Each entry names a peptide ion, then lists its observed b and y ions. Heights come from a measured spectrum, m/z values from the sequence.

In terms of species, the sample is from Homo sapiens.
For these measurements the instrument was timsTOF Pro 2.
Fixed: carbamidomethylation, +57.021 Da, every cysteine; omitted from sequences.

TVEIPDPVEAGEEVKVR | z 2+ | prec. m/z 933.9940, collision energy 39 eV
330.166	100	b3+
402.282	88	y3+
443.250	27	b4+
501.351	12	y4+
540.303	13	b5+
630.393	46	y5+
655.330	49	b6+
759.436	59	y6+
851.451	13	b8+
887.495	54	y8+
1212.658	14	y11+
1424.738	48	y13+
1692.869	83	b16+

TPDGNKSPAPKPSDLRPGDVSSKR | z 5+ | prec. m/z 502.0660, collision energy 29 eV
288.677	22	y5++
303.214	22	y2+
371.156	29	b4+
390.246	12	y3+
423.227	12	y8++
477.278	25	y4+
485.199	13	b5+
501.278	13	y9++
557.820	100	y10++
576.346	49	y5+
613.294	5	b6+
615.333	26	y11++
658.849	19	y12++
691.373	17	y6+
700.326	10	b7+
707.376	20	y13++
819.950	37	y15++
831.434	40	b16++
845.448	10	y8+
855.468	25	y16++
947.511	27	y18++
1114.633	5	y10+

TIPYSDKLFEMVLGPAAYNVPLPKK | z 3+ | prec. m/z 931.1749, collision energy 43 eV
275.208	10	y2+
372.261	20	y3+
479.790	17	y8++
485.345	9	y4+
515.308	36	y9++
582.397	100	y5+
597.806	29	b10++
599.353	23	y11++
627.864	43	y12++
663.326	51	b11++
681.466	18	y6+
684.406	49	y13++
733.940	19	y14++
795.509	19	y7+
797.913	9	b14++
863.982	31	y16++
918.493	32	b8+
958.572	16	y8+
994.058	18	y18++
999.008	43	b18++
1029.609	20	y9+
1056.030	28	b19++
1065.562	29	b9+
1100.646	33	y10+
1105.564	47	b20++
1115.619	46	y20++
1159.135	22	y21++
1194.604	19	b10+
1197.699	24	y11+
1210.632	21	b22++
1240.667	12	y22++
1254.720	33	y12+
1289.193	34	y23++
1325.645	8	b11+
1367.805	33	y13+

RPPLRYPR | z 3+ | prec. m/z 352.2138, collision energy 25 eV
254.161	60	b2+
272.172	13	y2+
392.235	73	b6++
401.240	100	y6++
435.235	15	y3+
440.761	29	b7++
449.767	35	y7++
464.298	33	b4+
801.473	35	y6+

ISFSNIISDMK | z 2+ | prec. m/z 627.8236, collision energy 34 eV
278.153	59	y2+
393.180	100	y3+
480.212	75	y4+
549.267	19	b5+
593.296	86	y5+
706.380	87	y6+
820.423	51	y7+
907.455	79	y8+
1054.524	79	y9+
1141.556	63	y10+

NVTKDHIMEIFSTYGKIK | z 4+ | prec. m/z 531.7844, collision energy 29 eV
304.692	57	y5++
355.216	97	y6++
404.719	70	b7++
445.313	86	y4+
470.239	37	b8++
472.266	42	y8++
528.808	46	y9++
534.761	100	b9++
591.303	16	b10++
608.377	96	y5+
695.347	50	b6+
709.424	38	y6+
796.456	41	y7+
939.472	64	b8+
943.525	59	y8+
1068.514	32	b9+
1181.598	13	b10+